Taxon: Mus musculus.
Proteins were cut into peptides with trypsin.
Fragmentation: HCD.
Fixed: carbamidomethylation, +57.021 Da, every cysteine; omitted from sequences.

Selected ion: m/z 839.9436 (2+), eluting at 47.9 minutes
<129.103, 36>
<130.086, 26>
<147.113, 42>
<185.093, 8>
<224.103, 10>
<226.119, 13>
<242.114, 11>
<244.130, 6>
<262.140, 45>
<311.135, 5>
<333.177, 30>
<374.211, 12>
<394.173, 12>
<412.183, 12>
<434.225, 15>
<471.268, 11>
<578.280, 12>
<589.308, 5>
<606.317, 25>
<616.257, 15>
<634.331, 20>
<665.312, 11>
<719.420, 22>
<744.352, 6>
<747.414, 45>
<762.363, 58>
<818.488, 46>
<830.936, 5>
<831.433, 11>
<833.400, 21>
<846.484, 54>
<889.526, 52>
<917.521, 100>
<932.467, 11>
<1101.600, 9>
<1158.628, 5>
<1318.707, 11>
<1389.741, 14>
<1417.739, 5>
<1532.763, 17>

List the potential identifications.
RSGVAYIVAPSGSTADK 0.99

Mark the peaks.
917.521 b(9) | 762.363 y(8) | 846.484 b(8) | 889.526 a(9) | 818.488 a(8) | 262.140 y(2) | 747.414 b(7) | 147.113 y(1) | 129.103 y(1)-H2O | 333.177 y(3) | 130.086 y(1)-NH3 | 719.420 a(7) | 833.400 y(9) | 634.331 b(6) | 1532.763 b(16) | 434.225 y(4) | 1389.741 a(15) | 578.280 y(6) | 471.268 b(5) | 932.467 y(10) | 831.433 p-NH3^2 | 242.114 int PSG | 665.312 y(7) | 224.103 int PSG-H2O | 1101.600 b(11) | 185.093 int PS | 744.352 y(8)-H2O | 244.130 y(2)-H2O | 1417.739 b(15) | 830.936 p-H2O^2 | 1158.628 b(12)

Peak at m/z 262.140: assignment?
The peak at m/z 262.140 comes from y(2), that is, the last 2 residues (DK), charge 1+.

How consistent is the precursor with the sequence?
The m/z should be 839.9416 in theory, so the error is +2.4 ppm.

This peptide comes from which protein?
Bifunctional purine biosynthesis protein ATIC (Atic, Q9CWJ9), residues 553 to 569.

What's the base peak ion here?
m/z 917.521 is b(9): the first 9 residues (RSGVAYIVA), charge 1+.